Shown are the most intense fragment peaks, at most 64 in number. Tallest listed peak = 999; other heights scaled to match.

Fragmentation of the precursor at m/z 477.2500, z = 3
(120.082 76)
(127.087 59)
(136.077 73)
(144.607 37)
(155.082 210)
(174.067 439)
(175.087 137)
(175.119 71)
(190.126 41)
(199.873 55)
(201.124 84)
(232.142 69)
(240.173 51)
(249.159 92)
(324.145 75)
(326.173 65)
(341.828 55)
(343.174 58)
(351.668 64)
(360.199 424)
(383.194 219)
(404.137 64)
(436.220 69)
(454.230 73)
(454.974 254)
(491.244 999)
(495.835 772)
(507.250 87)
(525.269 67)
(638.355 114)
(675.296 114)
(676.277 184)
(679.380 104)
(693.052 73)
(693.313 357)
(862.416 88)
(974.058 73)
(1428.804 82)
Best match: GPLDLAAVWM[+15.9949]QGR (prob. 70%); else GPLDLAAVW[+15.9949]MQGR (prob. 30%)
Source protein: RecQ-mediated genome instability protein 2 (RMI2, Q96E14); Position in protein: 51-63; Measured neutral mass: 1428.728 Da
Assignments (top candidate):
175.12 y1
232.14 y2
360.20 y3
693.31 y5
155.08 b2
383.19 b4
638.36 b7
343.17 y3-NH3
127.09 a2
240.17 a3
326.17 internal-PLD

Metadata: The sample material stems from Homo sapiens. The digestion used trypsin. The experiment used HCD for fragmentation.